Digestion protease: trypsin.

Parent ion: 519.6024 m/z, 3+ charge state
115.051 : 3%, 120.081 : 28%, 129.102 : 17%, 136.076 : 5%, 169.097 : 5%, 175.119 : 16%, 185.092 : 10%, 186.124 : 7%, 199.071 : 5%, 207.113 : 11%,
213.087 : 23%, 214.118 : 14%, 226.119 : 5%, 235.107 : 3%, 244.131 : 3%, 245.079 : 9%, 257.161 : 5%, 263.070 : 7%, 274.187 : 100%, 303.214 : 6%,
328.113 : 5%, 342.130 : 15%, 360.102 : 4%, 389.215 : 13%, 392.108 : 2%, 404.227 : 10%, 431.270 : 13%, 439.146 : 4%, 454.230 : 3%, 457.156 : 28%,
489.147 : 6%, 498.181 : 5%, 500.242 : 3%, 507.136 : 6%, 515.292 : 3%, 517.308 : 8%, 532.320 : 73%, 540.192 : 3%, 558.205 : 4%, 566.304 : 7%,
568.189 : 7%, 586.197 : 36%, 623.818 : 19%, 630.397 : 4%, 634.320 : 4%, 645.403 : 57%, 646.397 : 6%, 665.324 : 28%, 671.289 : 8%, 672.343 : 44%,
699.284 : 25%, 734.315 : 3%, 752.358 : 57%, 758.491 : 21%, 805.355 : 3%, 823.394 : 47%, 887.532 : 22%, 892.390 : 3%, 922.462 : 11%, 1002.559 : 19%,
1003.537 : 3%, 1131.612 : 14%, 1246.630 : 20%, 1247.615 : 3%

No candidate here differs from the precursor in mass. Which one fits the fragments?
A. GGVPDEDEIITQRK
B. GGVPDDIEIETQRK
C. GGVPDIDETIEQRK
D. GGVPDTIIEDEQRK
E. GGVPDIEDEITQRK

A, i.e. GGVPDEDEIITQRK.

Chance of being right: 99%
Fragment ions: b2 115.051, y1-H2O 129.102, a3 186.124, b3 214.118, y2 303.214, int. PDE 342.130, int. DED 360.102, y3 431.270, int. PDED 457.156, int. DEDE 489.147, y4-NH3 515.292, y4 532.320, y9^2 566.304, int. PDEDE 586.197, y10^2 623.818, y5 645.403, y11^2 672.343, int. PDEDEI 699.284, y6 758.491, y7 887.532, y8 1002.559, y9 1131.612, y10 1246.630
Probable co-eluting peptide: M[+15.9949]DEDKVASFEDVR [z=3] - y1 175.119, b2 263.070, y2 274.187, y3 389.215, b4 507.136, y5 665.324, y6 752.358, y7 823.394, y8 922.462